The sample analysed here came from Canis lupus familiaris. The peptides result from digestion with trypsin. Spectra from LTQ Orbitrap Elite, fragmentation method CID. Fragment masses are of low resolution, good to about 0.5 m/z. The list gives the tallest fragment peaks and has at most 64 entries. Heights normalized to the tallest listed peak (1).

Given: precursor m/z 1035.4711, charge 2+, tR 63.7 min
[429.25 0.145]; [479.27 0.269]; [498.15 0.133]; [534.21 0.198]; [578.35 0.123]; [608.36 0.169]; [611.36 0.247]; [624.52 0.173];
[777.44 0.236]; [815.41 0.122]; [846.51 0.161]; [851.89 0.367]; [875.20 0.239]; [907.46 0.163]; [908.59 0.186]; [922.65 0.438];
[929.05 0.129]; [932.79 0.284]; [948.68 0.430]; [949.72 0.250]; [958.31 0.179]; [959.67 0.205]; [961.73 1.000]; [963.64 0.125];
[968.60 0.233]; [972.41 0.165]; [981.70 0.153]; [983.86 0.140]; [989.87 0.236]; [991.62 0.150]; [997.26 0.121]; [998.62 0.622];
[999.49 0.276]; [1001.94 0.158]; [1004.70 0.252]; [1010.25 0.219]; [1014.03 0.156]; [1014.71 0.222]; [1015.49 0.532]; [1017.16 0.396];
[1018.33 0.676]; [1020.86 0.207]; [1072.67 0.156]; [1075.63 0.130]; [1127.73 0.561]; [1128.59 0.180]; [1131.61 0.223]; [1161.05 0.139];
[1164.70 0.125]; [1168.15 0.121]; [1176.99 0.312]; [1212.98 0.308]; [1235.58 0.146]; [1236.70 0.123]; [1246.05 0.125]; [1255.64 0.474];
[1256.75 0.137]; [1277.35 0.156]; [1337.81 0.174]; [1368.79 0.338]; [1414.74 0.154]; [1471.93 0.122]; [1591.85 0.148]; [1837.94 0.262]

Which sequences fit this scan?
[Gln->pyro-Glu]-QDMAC[Carbamidomethyl]LLKEYQEVMNSK - high, 99%

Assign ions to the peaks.
429.25 b4, 479.27 y4, 578.35 y5, 815.41 b7, 922.65 y15²⁺, 998.62 y8, 999.49 y8 iso1, 1072.67 b9, 1127.73 y9, 1128.59 y9 iso1, 1235.58 b10, 1236.70 b10 iso1, 1255.64 y10, 1256.75 y10 iso1, 1368.79 y11, 1591.85 b13